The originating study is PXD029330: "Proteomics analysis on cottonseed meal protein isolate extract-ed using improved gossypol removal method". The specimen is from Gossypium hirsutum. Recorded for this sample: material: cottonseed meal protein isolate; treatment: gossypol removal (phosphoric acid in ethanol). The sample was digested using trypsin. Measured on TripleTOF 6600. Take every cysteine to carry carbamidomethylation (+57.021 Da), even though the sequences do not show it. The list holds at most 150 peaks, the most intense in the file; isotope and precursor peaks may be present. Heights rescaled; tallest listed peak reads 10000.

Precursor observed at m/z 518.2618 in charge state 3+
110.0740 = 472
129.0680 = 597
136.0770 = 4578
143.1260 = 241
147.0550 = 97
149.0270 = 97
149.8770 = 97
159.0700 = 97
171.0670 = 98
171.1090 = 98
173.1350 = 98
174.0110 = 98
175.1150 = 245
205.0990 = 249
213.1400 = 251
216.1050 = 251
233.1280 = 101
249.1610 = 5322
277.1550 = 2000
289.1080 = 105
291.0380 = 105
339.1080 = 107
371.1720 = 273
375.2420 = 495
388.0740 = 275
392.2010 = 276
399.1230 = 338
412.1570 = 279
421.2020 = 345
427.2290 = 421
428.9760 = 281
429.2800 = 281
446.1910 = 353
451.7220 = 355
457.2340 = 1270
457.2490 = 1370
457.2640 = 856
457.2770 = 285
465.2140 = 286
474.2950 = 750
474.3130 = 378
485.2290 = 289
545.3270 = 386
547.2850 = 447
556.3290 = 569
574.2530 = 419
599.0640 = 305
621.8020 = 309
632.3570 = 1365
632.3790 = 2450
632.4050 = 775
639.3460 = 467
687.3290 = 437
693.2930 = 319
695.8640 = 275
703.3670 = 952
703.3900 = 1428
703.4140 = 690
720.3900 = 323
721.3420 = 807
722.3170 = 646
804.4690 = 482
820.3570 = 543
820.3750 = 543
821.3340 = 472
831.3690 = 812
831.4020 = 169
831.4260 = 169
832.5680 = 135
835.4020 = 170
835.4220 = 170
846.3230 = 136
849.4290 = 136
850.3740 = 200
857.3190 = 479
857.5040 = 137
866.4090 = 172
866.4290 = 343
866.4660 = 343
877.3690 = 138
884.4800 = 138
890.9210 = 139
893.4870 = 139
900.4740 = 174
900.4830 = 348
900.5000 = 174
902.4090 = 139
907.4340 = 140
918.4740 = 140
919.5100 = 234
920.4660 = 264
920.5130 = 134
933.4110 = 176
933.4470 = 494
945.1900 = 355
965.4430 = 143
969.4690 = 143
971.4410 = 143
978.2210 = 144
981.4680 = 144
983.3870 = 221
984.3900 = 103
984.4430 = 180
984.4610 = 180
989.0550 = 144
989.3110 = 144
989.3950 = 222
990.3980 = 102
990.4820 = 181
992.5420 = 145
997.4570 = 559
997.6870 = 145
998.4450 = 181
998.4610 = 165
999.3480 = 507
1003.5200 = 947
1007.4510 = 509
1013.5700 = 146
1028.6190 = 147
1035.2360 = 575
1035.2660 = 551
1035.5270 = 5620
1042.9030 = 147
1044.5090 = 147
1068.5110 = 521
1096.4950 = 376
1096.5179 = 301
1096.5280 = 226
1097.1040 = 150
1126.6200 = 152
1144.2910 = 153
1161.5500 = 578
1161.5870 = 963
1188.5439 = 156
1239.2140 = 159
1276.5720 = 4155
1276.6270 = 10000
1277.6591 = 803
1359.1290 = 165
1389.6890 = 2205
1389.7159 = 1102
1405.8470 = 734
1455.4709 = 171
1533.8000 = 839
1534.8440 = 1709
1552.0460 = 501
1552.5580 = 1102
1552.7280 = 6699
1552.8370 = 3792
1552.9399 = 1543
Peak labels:
- imm(H), 110.07
- imm(Y), 136.08
- a(2)+, 249.16
- b(2)+, 277.16
- y(4)+, 457.25
- y(5)+, 556.33
- y(6)+, 703.39
- y(7)-NH3+, 849.43
- b(7)+, 850.37
- y(7)+, 866.47
- b(8)+, 997.46
- b(8)+ isotope, 998.46
- y(8)+, 1003.52
- b(9)+, 1096.52
- y(10)+, 1161.59
- y(11)+, 1276.63
- y(12)+, 1389.69
Candidate peptides: {"YIDSAHYFVPQGR": "90%"}
Formula: C72H101N19O20
Error: +10.6 ppm
Explained intensity: 32%
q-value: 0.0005
Precursor neutral mass: 1551.764 Da
Order not shown by the fragments: S4-A5, P10-R13